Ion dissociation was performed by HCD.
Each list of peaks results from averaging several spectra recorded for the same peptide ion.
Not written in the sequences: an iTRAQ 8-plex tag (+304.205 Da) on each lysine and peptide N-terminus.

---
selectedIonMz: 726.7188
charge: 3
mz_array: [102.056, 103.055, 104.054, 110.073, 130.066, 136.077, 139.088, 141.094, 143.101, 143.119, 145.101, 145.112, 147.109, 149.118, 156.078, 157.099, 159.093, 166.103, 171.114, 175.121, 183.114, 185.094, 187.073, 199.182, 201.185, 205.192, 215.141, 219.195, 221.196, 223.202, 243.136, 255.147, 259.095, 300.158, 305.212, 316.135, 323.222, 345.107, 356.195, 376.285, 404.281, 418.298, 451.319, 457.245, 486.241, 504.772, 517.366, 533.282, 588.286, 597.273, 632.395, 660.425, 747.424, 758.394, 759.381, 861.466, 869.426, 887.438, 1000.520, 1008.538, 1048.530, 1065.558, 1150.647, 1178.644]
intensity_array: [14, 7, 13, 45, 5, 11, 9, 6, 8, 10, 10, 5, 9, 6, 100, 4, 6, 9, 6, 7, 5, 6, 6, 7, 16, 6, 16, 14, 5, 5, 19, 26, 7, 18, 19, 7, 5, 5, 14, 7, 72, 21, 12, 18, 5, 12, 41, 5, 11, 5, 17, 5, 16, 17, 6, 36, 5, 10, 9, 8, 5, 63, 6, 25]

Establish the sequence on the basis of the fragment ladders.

From precursor m/z 726.7188 and charge 3+, the neutral mass comes to 2177.135 Da.

y fragments, read from the C-terminus, starting with one water and one proton (19.018):
y1 156.078: +137.060 = H
y2 255.147: +99.069 = V
y3 356.195: +101.048 = T
y4 457.245: +101.050 = T
y5 588.286: +131.041 = M
y7 758.394: +170.108 = maybe A + V, or G + L/I; order not shown
y8 887.438: +129.044 = E
y9 1000.520: +113.082 = L/I
MH+ minus the last y ion: 1177.62 = residues not identified by this step

b ions read from the N-terminal end; the starting point is a proton (1.007):
b1 404.281: +403.274 = V with the terminal +304.21
b2 517.366: +113.085 = L/I
b3 632.395: +115.029 = possibly D
b4 747.424: +115.029 = D
b5 861.466: +114.042 = N
b6 1008.538: +147.072 = F
b7 1065.558: +57.020 = G
b8 1178.644: +113.086 = L/I

The steps fix VL[gap 115.029]DNFGLLE[gap 170.108]MTTVH, where a mass stands for residues that they leave open. Mass does not tell L from I, so L stands for either.

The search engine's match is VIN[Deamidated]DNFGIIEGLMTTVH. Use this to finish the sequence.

115.029 = N[Deamidated] (calculated 115.027)
170.108 = GL (calculated 170.106)
Peptide mass: 2177.135 Da (calculated).

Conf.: 99%
Peak assignments:
156.078	y1
404.281	b1
1065.558	b7
110.073	H immonium
517.366	b2
861.466	b5
255.147	y2
1178.644	b8
243.136	int IE
305.212	intact tag
300.158	int IEG
457.245	y4
758.394	y7
632.395	b3
747.424	b4
215.141	int IE-CO
102.056	E immonium
356.195	y3
104.054	M immonium
588.286	y5
887.438	y8
143.119	int GI-CO
1000.520	y9
1008.538	b6
376.285	a1
1150.647	a8
171.114	int GI
187.073	int EG
869.426	y8-H2O
345.107	int N[Deamidated]DN
1048.530	b7-NH3